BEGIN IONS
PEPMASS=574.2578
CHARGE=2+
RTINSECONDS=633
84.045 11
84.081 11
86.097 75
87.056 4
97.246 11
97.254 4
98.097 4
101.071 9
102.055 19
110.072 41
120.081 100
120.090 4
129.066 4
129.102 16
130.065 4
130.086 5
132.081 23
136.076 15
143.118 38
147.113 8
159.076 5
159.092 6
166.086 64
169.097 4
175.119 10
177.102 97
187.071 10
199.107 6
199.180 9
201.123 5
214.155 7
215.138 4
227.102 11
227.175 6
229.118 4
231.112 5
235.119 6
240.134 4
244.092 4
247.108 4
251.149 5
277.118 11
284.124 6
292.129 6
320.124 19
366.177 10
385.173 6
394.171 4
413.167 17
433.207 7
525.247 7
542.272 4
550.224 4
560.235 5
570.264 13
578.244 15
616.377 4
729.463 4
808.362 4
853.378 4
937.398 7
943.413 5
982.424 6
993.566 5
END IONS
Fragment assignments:
* 166.09 = y1
* 578.24 = y5
* 943.41 = y8
* 320.12 = b2
* 433.21 = b3
* 570.26 = b4
* 853.38 = b7
* 982.42 = b8
* 277.12 = y2-18
* 560.24 = y5-18
* 177.10 = a1
* 292.13 = a2
* 542.27 = a4
* 159.08 = internal-EG-28
* 187.07 = internal-EG
* 199.11 = internal-PE-28
* 201.12 = internal-DL-28
* 227.10 = internal-PE
* 229.12 = internal-DL
* 235.12 = internal-HP
* 251.15 = internal-LH
* 284.12 = internal-PEG
* 366.18 = internal-DLH
* 413.17 = internal-PEGE
* 84.05 = imm E-18
* 86.10 = imm L/I
* 102.06 = imm E
* 110.07 = imm H
* 120.08 = imm F
Leading candidate: [Carbamidomethyl]-FDLHPEGEF 0.90
PTMs: carbamidomethylation on the N-terminus | Elemental formula: C53H70N12O17 | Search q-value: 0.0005 | Source protein: Myosin heavy chain isoform L (Mhc, A0A1B1NJ80)

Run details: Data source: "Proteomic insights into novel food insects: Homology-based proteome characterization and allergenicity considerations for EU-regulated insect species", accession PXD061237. Sample conditions: material: dried whole insect powder. For digestion, trypsin was used. Acquired on Q Exactive HF.